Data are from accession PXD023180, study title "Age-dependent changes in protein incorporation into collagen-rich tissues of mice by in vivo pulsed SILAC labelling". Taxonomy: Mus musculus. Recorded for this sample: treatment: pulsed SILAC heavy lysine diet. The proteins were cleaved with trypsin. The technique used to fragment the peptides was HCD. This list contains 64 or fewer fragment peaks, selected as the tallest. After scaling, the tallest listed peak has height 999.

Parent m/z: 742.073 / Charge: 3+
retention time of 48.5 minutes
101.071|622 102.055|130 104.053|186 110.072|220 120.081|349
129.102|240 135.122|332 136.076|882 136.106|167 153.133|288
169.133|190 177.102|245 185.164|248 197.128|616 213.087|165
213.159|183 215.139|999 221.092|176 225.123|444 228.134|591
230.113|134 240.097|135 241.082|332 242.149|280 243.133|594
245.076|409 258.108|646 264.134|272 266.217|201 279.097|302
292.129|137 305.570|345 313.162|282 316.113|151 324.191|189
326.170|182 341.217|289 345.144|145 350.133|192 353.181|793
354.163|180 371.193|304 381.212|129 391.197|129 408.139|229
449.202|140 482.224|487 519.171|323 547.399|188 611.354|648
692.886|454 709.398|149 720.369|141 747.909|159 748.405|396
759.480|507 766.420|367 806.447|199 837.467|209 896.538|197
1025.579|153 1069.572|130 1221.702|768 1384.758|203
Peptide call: ELQELVQYPVEHPDK[Label:13C(6)]FLK[Label:13C(6)] (0.99)
PTMs: a heavy SILAC label on K15 and a heavy SILAC label on K18; Formula: C91[13C]12H158N24O30; Calculated monoisotopic mass: 2223.1978 Da; Cleavages seen: 11 of 17; Species: Mus musculus; Stretches of unproven order: E1-L2, E4-L5, V6-Q7, P9-V10, P13-D14, K15-F16
Peak identities: 153.13 [y1] | 266.22 [y2] | 547.40 [y4] | 759.48 [y6] | 896.54 [y7] | 1025.58 [y8] | 1221.70 [y10] | 611.35 [y10^2] | 1384.76 [y11] | 692.89 [y11^2] | 806.45 [y13^2] | 243.13 [b2] | 371.19 [b3] | 135.12 [y1-H2O] | 136.11 [y1-NH3] | 747.91 [y12-H2O^2] | 748.41 [y12-NH3^2] | 225.12 [b2-H2O] | 353.18 [b3-H2O] | 354.16 [b3-NH3] | 482.22 [b4-H2O] | 102.06 [a1] | 215.14 [a2] | 169.13 [internal PV-CO] | 185.16 [internal LV-CO] | 197.13 [internal PV] | 213.09 [internal PD] | 213.16 [internal LV] | 228.13 [internal VQ] | 230.11 [internal QE-CO] | 240.10 [internal QE-H2O] | 242.15 [internal LQ] | 258.11 [internal QE] | 264.13 [internal QY-CO] | 292.13 [internal QY] | 326.17 [internal PVE] | 341.22 [internal LVQ] | 391.20 [internal VQY] | 101.07 [imm(Q)] | 110.07 [imm(H)] | 120.08 [imm(F)] | 136.08 [imm(Y)]